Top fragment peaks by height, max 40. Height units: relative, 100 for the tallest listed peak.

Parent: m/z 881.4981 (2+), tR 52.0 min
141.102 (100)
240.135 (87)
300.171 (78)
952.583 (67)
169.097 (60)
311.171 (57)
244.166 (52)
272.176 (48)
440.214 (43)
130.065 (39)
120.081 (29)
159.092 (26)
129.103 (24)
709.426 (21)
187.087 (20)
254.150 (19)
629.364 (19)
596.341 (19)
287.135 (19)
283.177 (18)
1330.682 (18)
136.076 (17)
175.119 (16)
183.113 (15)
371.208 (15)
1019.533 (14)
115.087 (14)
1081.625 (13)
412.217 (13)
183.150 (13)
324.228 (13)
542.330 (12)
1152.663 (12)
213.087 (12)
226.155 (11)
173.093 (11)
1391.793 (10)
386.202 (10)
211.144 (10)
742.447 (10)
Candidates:
1) LWAPAAAEPLLSGQLPK	0.99
Modified residues: none
Formula: C83H132N20O22
Precursor mass error: -0.5 ppm
Share of listed intensity explained: 57%
Backbone bonds with an ion: 9 of 16
Measured neutral mass: 1760.982 Da
Stretches of unproven order: L1-W2, P4-A6, P9-L10, G13-L15, P16-K17
Explained peaks:
141.102 (100) ?
240.135 (87) internal-APA
300.171 (78) b2
952.583 (67) y9
169.097 (60) ?
311.171 (57) internal-APAA
244.166 (52) y2
272.176 (48) a2
440.214 (43) internal-PAAAE
130.065 (39) ?
120.081 (29) ?
159.092 (26) W immonium
129.103 (24) y1-H2O
709.426 (21) ?
187.087 (20) ?
254.150 (19) ?
629.364 (19) y6
596.341 (19) internal-PLLSGQ
287.135 (19) ?
283.177 (18) ?
1330.682 (18) ?
136.076 (17) ?
175.119 (16) ?
183.113 (15) ?
371.208 (15) b3
1019.533 (14) ?
115.087 (14) ?
1081.625 (13) y10
412.217 (13) ?
183.150 (13) ?
324.228 (13) internal-PLL
542.330 (12) y5
1152.663 (12) y11
213.087 (12) ?
226.155 (11) y2-H2O
173.093 (11) ?
1391.793 (10) y14
386.202 (10) internal-LSGQ
211.144 (10) ?
742.447 (10) y7

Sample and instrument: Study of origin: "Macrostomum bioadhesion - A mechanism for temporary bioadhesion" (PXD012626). Species: Macrostomum lignano. Experimental condition: strain: DV1. Protease: trypsin. Instrument and fragmentation method: Q Exactive, HCD.